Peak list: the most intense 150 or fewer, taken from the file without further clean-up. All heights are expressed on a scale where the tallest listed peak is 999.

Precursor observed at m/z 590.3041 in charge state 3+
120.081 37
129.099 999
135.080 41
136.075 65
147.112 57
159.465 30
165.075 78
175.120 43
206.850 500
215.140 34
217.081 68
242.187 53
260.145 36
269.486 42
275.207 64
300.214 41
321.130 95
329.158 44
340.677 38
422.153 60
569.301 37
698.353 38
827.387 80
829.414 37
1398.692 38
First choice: IKLTDEEIEEYMKK, very high
Mods: none
Monoisotopic mass: 1767.8965 Da
Measured neutral mass: 1767.890 Da
Stretches of unproven order: I1-K2, L3-E7, Y11-M12
Interpreted peaks:
- y1, 147.112
- y2, 275.207
- y4, 569.301
- y5, 698.353
- y6, 827.387
- b2, 242.187
- b7, 829.414
- y5-18^2, 340.677
- Y immonium, 136.075

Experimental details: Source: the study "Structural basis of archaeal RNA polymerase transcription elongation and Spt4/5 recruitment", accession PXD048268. Origin (species): Pyrococcus furiosus. Sample conditions: material: His-tag affinity eluate from cell lysate; genotype: His-tagged rpoD (RNA polymerase subunit D); treatment: pulldown bait: His-tagged RNA polymerase; time: 12 hours growth; medium: half-strength SME with yeast extract, peptone, pyruvate; setting: 95 °C, anaerobic. The protein sample was treated with trypsin for digestion. MS/MS acquired on Q Exactive HF.